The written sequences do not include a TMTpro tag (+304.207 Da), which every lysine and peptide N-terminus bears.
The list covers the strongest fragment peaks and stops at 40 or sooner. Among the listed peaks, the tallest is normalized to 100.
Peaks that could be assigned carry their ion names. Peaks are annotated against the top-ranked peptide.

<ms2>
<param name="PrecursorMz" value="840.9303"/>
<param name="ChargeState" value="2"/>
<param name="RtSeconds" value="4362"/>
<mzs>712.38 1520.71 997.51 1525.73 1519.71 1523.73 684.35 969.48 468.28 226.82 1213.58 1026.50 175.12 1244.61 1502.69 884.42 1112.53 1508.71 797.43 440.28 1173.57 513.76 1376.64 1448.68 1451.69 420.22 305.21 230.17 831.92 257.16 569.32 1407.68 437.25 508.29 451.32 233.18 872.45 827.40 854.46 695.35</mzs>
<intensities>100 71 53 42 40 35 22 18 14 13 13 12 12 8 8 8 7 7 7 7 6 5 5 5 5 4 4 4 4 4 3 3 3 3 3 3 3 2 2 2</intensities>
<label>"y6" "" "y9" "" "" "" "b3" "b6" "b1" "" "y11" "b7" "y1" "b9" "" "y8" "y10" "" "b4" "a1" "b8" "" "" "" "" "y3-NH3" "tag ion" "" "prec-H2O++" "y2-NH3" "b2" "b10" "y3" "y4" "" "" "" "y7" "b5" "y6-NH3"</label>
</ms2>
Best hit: YTDLGDGFAYVR - confident
Molecular formula: C71[13C]7H114N16[15N]2O23
Calculated monoisotopic mass: 1679.8480 Da
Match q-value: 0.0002

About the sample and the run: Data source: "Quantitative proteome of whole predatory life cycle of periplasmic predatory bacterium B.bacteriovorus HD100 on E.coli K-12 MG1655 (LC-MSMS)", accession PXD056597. Species of origin: Bdellovibrio bacteriovorus HD100. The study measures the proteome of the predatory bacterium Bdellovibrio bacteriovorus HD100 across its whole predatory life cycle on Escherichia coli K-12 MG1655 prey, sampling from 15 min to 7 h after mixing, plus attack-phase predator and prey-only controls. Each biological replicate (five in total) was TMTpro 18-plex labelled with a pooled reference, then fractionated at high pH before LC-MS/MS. Sample details: strain: HD100 and K-12 MG1655; material: cell pellet; genotype: wild type; medium: Ca/HEPES buffer. Peptides were generated by digestion with trypsin. Which instrument? Orbitrap Fusion Lumos.